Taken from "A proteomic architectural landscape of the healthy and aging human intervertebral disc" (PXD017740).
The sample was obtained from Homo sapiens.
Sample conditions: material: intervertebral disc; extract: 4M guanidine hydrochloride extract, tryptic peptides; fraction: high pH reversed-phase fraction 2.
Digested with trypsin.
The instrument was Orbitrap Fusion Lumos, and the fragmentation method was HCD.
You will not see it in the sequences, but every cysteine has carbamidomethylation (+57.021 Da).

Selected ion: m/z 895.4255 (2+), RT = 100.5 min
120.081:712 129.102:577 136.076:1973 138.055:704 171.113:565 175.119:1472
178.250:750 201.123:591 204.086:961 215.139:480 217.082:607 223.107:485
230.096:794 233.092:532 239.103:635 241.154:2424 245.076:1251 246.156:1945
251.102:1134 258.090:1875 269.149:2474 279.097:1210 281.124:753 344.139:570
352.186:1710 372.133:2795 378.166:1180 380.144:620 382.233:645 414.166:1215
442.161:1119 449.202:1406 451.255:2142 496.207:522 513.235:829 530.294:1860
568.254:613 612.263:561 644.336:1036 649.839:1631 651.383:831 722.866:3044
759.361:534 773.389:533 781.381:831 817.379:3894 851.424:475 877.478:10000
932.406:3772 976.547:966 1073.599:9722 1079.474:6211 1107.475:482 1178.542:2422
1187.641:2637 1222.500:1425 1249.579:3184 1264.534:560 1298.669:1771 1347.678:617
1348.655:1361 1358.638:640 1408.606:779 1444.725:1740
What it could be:
1) DETPCNPVPESYLIR | very high, 99%
Theoretical neutral mass: 1788.8352 Da
Intensity explained: 38%
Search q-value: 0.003
Protein: Cartilage intermediate layer protein 1 (CILP, O75339)
Position in protein: 398-412
Fragment matches: 877.48 y7, 1073.60 y9, 722.87 y12 2+, 372.13 internal PCN, 1187.64 y10, 136.08 imm Y, 1444.73 y12, 175.12 y1, 245.08 b2, 976.55 y8, 651.38 y5, 380.14 internal ESY, 1347.68 y11, 568.25 internal PCNPV, 217.08 a2, 773.39 y13 2+